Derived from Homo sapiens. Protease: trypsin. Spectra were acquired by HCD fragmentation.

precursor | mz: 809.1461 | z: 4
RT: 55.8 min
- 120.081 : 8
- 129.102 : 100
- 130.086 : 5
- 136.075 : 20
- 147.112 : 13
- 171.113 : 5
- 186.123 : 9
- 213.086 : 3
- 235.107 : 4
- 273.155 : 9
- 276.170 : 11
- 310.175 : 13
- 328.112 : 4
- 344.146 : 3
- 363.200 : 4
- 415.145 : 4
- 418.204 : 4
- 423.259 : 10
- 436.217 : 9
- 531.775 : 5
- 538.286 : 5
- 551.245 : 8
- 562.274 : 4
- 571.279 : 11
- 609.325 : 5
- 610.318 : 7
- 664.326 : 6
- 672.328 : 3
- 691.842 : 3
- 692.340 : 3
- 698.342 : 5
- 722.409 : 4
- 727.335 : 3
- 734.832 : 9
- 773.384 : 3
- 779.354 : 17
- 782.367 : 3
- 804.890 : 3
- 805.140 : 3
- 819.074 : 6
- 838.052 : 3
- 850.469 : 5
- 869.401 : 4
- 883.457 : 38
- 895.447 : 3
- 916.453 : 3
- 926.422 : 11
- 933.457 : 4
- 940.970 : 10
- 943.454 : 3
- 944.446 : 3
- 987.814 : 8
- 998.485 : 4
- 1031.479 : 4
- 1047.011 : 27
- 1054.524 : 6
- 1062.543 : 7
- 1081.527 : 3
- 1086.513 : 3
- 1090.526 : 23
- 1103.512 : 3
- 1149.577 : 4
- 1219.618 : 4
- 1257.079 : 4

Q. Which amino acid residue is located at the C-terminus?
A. K (lysine).

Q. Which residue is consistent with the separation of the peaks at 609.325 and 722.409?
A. The two peaks differ by 113.084; this matches leucine or isoleucine (L/I), residue mass 113.084.

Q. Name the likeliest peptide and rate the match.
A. SGKYDLDFKSPDDPSRYISPDQLADLYK
Probability: 99%
Other possibilities: -

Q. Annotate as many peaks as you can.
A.
ion	m/z
imm(F)	120.081
y1-H2O	129.102
y1-NH3	130.086
imm(Y)	136.075
y1	147.112
int GK	186.123
int PD	213.086
b3	273.155
int FK	276.170
y2	310.175
int PDD	328.112
int DLD	344.146
int FKS	363.200
int SPDD	415.145
b4-H2O	418.204
y3	423.259
b4	436.217
y9^2	531.775
y4	538.286
b5	551.245
b10-H2O^2	562.274
b10^2	571.279
y5	609.325
b6	664.326
y18^3	698.342
y6	722.409
b13^2	734.832
b7	779.354
prec-NH3^4	804.890
prec-NH3^4+i	805.140
y21^3	819.074
b22^3	838.052
y7	850.469
y15^2	883.457
b8	926.422
y24^3	933.457
y16^2	940.970
y25^3	987.814
y17^2	998.485
y18^2	1047.011
b9	1054.524
y9	1062.543
y19-H2O^2	1081.527
b19^2	1086.513
y19^2	1090.526
y10	1149.577

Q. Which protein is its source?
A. Alpha-enolase (ENO1, P06733), residues 254 to 281.

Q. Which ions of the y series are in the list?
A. y1, y2, y3, y4, y5, y6, y7, y9, y10, y15, y16, y17, y18, y19, y21, y24 and y25.

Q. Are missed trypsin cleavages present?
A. The missed-cleavage count is 3, with no cut after K3, K9 and R16.

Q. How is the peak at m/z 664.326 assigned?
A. The identity of the m/z 664.326 peak is b6: the first 6 residues (SGKYDL), charge 1+.